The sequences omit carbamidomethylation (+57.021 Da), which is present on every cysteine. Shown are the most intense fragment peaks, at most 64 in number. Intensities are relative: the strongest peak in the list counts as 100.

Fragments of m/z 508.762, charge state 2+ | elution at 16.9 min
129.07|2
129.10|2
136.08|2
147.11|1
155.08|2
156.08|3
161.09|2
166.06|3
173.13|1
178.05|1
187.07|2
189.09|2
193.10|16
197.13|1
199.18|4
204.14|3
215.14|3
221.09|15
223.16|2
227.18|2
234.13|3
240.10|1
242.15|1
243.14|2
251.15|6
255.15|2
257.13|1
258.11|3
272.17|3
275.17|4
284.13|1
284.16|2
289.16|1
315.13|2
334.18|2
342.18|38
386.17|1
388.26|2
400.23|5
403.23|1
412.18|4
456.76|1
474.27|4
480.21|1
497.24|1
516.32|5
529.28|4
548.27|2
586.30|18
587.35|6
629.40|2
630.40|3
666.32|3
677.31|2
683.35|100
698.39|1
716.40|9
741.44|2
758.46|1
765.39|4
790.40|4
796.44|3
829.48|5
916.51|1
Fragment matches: 683.35: y6; 342.18: y6++; 586.30: y5; 193.10: a2; 221.09: b2; 400.23: y3; 412.18: int(PGEQ); 529.28: y4; 272.17: y2; 666.32: y6-NH3; 796.44: y7; 258.11: int(EQ); 136.08: immonium Y; 187.07: int(GE); 255.15: y2-NH3; 315.13: int(GEQ); 155.08: int(PG); 334.18: b3; 240.10: int(EQ-H2O); 284.13: int(PGE)
Assignment: GYIPGEQPR
How sure: almost certain, 99%
Monoisotopic mass: 1015.5087 Da
Backbone bonds with an ion: 6 of 8
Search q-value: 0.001
Protein match: Histidinol-phosphate aminotransferase (hisC, A0A2C9CC12)
Location: 13-21
Cleavage: one end was not made by the enzyme
Residues the ladder does not order: G1-Y2, P8-R9

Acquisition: Sample species: Candidatus Kuenenia stuttgartensis. Experimental condition: run type: fraction series; strain: CSTR1; material: cell extract; extract: size exclusion fraction F17 (0.5 mL); fraction: F17. Protein cleavage by trypsin. Tandem mass spectra were obtained on Orbitrap Fusion by means of HCD fragmentation.